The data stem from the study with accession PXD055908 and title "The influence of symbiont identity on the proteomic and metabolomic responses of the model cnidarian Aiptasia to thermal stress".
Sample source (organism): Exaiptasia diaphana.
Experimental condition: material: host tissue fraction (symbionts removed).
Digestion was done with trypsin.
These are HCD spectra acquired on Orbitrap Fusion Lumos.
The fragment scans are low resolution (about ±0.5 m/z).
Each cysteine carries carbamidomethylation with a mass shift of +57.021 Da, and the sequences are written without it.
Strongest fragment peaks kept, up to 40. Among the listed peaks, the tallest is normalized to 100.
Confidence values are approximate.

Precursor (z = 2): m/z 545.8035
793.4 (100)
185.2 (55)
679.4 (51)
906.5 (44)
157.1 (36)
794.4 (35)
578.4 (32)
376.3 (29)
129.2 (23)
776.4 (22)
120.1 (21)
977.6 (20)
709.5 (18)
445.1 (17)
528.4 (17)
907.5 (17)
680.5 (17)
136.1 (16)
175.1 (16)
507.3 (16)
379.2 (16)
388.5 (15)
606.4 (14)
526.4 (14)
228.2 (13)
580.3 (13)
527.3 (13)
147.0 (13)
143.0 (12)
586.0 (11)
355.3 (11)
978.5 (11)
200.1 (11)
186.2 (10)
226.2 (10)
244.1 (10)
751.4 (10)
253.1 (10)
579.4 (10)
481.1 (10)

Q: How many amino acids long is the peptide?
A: The peptide has 10 residues.

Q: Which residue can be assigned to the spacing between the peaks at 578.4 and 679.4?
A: The separation is 101.0, consistent with threonine (T) at residue mass 101.0.

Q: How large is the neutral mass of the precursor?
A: Take the m/z, subtract 1.00728, multiply what remains by 2, and you get 1089.592 Da.

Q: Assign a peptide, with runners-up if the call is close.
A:
  LAINTAQFGR (high)

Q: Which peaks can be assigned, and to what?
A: 175.1 = y1, 379.2 = y3, 507.3 = y4, 578.4 = y5, 679.4 = y6, 793.4 = y7, 906.5 = y8, 977.6 = y9, 185.2 = b2, 776.4 = y7-NH3, 157.1 = a2 or y1-H2O, 120.1 = imm(F), 579.4 = y5 isotope, 680.5 = y6 isotope, 794.4 = y7 isotope, 907.5 = y8 isotope, 978.5 = y9 isotope

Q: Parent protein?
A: Protein DD3-3 (A0A913X3A0), residues 427 to 436.

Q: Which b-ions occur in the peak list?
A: b2.

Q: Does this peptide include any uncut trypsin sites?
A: None.